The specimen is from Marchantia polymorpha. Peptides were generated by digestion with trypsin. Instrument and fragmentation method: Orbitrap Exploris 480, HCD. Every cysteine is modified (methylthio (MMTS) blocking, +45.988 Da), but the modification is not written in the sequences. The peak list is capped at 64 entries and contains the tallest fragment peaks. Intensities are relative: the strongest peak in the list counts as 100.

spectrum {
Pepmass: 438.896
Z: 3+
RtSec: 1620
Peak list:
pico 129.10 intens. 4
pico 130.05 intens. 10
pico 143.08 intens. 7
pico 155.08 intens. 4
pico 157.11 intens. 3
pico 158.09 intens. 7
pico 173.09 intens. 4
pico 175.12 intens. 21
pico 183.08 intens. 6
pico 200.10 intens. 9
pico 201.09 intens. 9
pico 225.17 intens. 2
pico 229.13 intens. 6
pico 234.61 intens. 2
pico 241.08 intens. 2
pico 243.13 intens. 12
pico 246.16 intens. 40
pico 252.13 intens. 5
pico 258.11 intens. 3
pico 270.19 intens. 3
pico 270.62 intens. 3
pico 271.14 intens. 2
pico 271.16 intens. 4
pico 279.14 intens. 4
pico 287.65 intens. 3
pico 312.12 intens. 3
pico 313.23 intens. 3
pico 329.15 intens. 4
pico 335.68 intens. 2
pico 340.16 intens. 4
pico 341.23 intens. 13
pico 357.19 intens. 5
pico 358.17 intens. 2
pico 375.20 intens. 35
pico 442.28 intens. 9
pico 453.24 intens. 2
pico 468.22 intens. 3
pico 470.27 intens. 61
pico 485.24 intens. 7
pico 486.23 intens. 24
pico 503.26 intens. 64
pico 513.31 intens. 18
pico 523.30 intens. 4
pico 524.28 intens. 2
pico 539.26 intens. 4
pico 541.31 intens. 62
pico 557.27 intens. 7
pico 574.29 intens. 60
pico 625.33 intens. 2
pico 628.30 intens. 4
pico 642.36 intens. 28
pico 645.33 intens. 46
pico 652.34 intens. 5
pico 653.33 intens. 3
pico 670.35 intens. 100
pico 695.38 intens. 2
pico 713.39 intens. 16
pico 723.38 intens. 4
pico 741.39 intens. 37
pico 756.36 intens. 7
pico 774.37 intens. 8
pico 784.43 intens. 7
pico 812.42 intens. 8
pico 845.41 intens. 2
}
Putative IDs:
1) RLAEAEAAQEAR	99%
Mods: none
Molecular formula: C53H91N19O20
Calculated mass: 1313.6688 Da
Explained intensity: 95%
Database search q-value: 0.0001
Peak labels: y(1)+ = 175.12, y(2)+ = 246.16, y(3)+ = 375.20, y(4)+ = 503.26, y(4)++ = 252.13, y(5)+ = 574.29, y(5)++ = 287.65, y(6)+ = 645.33, y(7)+ = 774.37, y(8)+ = 845.41, b(2)+ = 270.19, b(3)+ = 341.23, b(4)+ = 470.27, b(5)+ = 541.31, b(5)++ = 271.16, b(6)+ = 670.35, b(6)++ = 335.68, b(7)+ = 741.39, b(8)+ = 812.42, y(1)-H2O+ = 157.11, y(1)-NH3+ = 158.09, y(2)-NH3+ = 229.13, y(3)-H2O+ = 357.19, y(3)-NH3+ = 358.17, y(4)-H2O+ = 485.24, y(4)-NH3+ = 486.23, y(4)-H2O++ = 243.13, y(5)-NH3+ = 557.27, y(5)-NH3++ = 279.14, y(6)-NH3+ = 628.30, y(7)-H2O+ = 756.36, b(4)-NH3+ = 453.24, b(5)-H2O+ = 523.30, b(5)-NH3+ = 524.28, b(6)-H2O+ = 652.34, b(6)-NH3+ = 653.33, b(7)-H2O+ = 723.38, a(3)+ = 313.23, a(4)+ = 442.28, a(5)+ = 513.31, a(6)+ = 642.36, a(7)+ = 713.39, a(8)+ = 784.43, AA internal = 143.08, AE-CO internal = 173.09, AE-H2O internal = 183.08, AQ internal = 200.10, AE internal = 201.09, QE internal = 258.11, AAQ internal = 271.14, AQE internal = 329.15